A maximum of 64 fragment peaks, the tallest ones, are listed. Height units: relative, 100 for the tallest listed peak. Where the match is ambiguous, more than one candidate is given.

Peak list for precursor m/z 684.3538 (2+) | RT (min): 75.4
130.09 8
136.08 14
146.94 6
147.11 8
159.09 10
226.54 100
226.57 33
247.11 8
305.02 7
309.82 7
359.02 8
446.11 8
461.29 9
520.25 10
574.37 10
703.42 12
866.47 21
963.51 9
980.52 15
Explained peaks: 866.47 is y6, 980.52 is y7, 136.08 is Imm-Y, 703.42 is y5, 574.37 is y4, 159.09 is Imm-W, 461.29 is y3, 963.51 is y7-NH3, 147.11 is y1, 130.09 is y1-NH3, 247.11 is a2
Top hit: [-17.0265]-QYINYELWKK
Match probability: 99%
Other candidates: nothing close
Error: +0.7 ppm
Bond coverage: 6 of 9
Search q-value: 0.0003
Species: Fervidobacterium pennivorans
Measured neutral mass: 1366.693 Da

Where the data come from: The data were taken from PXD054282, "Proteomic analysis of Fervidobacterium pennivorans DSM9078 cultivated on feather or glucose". Sampled organism(s): Fervidobacterium pennivorans DSM 9078. Sample details: strain: DSM 9078; genome: CP003260. Protease: trypsin. The experiment used Orbitrap Exploris 480 as its mass spectrometer.